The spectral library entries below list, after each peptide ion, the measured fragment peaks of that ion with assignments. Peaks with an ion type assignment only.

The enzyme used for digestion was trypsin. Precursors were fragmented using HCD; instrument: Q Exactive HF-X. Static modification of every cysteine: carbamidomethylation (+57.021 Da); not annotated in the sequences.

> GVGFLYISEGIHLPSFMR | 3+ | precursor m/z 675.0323
- [104.055] 560 = M immonium
- [120.082] 344 = F immonium
- [129.104] 691 = a2
- [136.077] 488 = Y immonium
- [157.099] 231 = b2
- [175.121] 222 = y1
- [214.121] 203 = b3
- [318.185] 183 = int. GFL
- [637.326] 999 = b6
- [693.872] 668 = b13++
- [750.405] 217 = y6
- [775.405] 500 = y13++
- [831.948] 248 = y14++
- [887.463] 272 = y7
- [933.991] 180 = y16++
- [1273.656] 197 = b12
Match confidence: 99%

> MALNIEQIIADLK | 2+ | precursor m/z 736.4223
- [104.054] 270 = M immonium
- [175.092] 492 = a2
- [203.088] 962 = b2
- [260.199] 317 = y2
- [316.173] 408 = b3
- [430.217] 356 = b4
- [446.266] 417 = y4
- [559.351] 341 = y5
- [800.496] 283 = y7
- [929.544] 999 = y8
- [1042.637] 496 = y9
- [1156.662] 498 = y10
Match confidence: 99%

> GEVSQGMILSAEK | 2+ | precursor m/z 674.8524
- [101.073] 228 = Q immonium
- [129.104] 393 = y1-H2O
- [130.088] 229 = y1-NH3
- [147.115] 614 = y1
- [159.078] 297 = a2
- [187.074] 999 = b2
- [286.144] 336 = b3
- [434.231] 385 = y4
- [547.316] 302 = y5
- [660.402] 249 = y6
- [848.465] 941 = y8
- [976.527] 254 = y9
- [1063.559] 707 = y10
Match confidence: 99%

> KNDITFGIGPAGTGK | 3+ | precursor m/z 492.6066
- [120.083] 919 = F immonium
- [129.104] 458 = y1-H2O
- [130.088] 257 = y1-NH3
- [147.115] 609 = y1
- [265.654] 365 = y6++
- [294.165] 199 = y7++
- [362.208] 265 = y4
- [433.246] 303 = y5
- [530.300] 559 = y6
- [554.301] 202 = b5-H2O
- [572.312] 204 = b5
- [587.323] 999 = y7
- [776.404] 540 = b7
- [886.497] 336 = y10-H2O
Match confidence: 99%